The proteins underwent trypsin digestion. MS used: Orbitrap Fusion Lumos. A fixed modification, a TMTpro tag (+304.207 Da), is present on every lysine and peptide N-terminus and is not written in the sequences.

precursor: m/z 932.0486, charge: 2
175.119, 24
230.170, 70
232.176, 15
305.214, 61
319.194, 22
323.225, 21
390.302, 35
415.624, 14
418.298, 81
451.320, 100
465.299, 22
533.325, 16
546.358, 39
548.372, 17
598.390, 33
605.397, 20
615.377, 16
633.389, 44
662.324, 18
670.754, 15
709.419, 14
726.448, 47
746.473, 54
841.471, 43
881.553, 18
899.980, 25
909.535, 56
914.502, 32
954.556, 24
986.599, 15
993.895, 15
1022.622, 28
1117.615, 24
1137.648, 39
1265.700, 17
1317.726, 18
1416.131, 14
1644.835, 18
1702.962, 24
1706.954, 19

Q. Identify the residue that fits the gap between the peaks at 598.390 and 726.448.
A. The residue mass of glutamine (Q) is 128.059, which matches the gap of 128.058.

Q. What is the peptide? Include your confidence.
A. LQSLYIDQFK
Est. probability: 99%

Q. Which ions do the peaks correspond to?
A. cleaved tag at 305.214, a1 at 390.302, b1 at 418.298, y1 at 451.320, b2 at 546.358, y2 at 598.390, a3 at 605.397, b3-H2O at 615.377, b3 at 633.389, y3-NH3 at 709.419, y3 at 726.448, b4 at 746.473, y4 at 841.471, b5 at 909.535, y5 at 954.556, b6 at 1022.622, y6 at 1117.615, b7 at 1137.648, b8 at 1265.700, y8 at 1317.726

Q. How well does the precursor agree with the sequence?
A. Expected m/z 932.0472; deviation +1.5 ppm.

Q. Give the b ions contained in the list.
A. b1, b2, b3, b4, b5, b6, b7 and b8.

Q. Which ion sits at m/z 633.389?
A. The ion b3 accounts for m/z 633.389: the first 3 residues (LQS), charge 1+.

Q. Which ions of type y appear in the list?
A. y1, y2, y3, y4, y5, y6 and y8.